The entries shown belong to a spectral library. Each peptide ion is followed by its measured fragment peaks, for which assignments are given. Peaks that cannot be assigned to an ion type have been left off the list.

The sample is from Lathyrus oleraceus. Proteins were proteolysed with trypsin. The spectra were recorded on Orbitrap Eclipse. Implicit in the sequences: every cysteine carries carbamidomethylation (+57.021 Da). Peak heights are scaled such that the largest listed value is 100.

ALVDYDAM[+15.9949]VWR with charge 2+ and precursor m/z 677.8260
136.076 : 23 = Y immonium
157.133 : 100 = a2
159.092 : 20 = W immonium
175.119 : 29 = y1
185.129 : 47 = b2
361.199 : 16 = y2
399.224 : 9 = b4
460.264 : 13 = y3
614.342 : 32 = y5-64
729.367 : 29 = y6-64
793.368 : 41 = y6
892.431 : 37 = y7-64
956.432 : 43 = y7
1007.459 : 90 = y8-64
1071.457 : 73 = y8
1106.525 : 47 = y9-64
1170.524 : 33 = y9
Chance of being right: 0.99